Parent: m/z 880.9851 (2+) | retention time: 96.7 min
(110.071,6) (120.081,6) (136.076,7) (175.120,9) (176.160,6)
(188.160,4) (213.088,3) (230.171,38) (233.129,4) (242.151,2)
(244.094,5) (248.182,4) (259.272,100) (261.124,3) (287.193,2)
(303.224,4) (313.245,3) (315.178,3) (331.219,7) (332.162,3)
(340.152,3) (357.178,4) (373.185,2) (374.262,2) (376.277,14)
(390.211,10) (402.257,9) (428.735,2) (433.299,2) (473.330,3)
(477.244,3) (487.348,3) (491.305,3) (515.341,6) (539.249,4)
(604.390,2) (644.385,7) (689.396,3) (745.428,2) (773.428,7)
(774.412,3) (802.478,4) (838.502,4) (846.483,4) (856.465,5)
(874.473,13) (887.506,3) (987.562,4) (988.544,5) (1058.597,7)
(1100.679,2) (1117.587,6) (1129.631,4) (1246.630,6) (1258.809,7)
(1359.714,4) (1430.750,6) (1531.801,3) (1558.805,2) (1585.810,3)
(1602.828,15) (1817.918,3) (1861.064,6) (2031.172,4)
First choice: [TMT6plex]-TALEETIAALEGGTR (99%)
PTMs: a TMT 6/10/11-plex tag on the N-terminus
Chemical formula: C72[13C]4H130N19[15N]O27
Monoisotopic mass: 1759.9519 Da
Error: +2.1 ppm
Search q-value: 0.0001
Species: Bacillus subtilis
Residues whose order the peaks leave open: L10-E11, G12-T14
Fragment assignments:
175.120	y_1
230.171	tag ion
244.094	EGG internal
303.224	a_1
315.178	y_3-H2O
331.219	b_1
357.178	LEGG internal
373.185	y_4-NH3
374.262	a_2
390.211	y_4
402.257	b_2
487.348	a_3
515.341	b_3
644.385	b_4
745.428	a_5
773.428	b_5
774.412	y_8
846.483	a_6
856.465	b_6-H2O
874.473	b_6
887.506	y_9
987.562	b_7
988.544	y_10
1058.597	b_8
1117.587	y_11
1129.631	b_9
1246.630	y_12
1359.714	y_13
1430.750	y_14

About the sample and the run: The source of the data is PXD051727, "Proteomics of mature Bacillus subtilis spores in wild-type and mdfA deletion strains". The sample originates from Bacillus subtilis PY79. Recorded for this sample: strain: PY79; material: mature spores; extract: high pH reversed-phase peptide fraction; fraction: 3. The protease here was trypsin. The data come from Orbitrap Fusion.